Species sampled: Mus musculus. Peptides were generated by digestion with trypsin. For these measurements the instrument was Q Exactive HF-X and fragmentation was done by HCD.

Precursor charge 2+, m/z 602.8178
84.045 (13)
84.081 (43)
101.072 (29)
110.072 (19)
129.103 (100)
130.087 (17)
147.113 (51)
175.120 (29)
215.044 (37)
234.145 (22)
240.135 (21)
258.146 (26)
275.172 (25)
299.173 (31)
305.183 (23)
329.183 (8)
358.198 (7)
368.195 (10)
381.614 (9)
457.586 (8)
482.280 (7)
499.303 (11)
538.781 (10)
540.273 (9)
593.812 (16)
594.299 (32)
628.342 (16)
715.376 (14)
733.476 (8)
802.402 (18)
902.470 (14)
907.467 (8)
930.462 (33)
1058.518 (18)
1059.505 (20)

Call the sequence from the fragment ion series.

A neutral mass of 1203.621 Da follows from the precursor at m/z 602.8178 with charge 2+.

The b ions, taken from the N-terminus, build up from a proton (1.007):
b ion 499.303: +498.296 = a gap of unknown composition
b ion 628.342: +129.039 = E
b ion 715.376: +87.034 = S
b ion 802.402: +87.026 = S
b ion 930.462: +128.060 = Q
b ion 1058.518: +128.056 = Q
What is left from the last b ion to MH+ less water: 128.10 = K

So far the sequence reads {498.296}ESSQQK, with masses in place of the unread parts.

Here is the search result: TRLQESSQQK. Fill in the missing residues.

498.296: TRLQ, 498.291 by calculation
Whole peptide: calculated 1203.621 Da, measured 1203.621.

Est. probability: 99%
Assignments: 129.103 [y1-H2O] | 147.113 [y1] | 84.081 [K-NH3 immonium] | 930.462 [b8] | 594.299 [p-NH3++] | 101.072 [Q immonium] | 258.146 [y2-NH3] | 275.172 [y2] | 1058.518 [b9] | 802.402 [b7] | 130.087 [y1-NH3] | 593.812 [p-H2O++] | 628.342 [b5] | 902.470 [a8] | 715.376 [b6] | 84.045 [E-H2O immonium] | 499.303 [b4] | 482.280 [b4-NH3]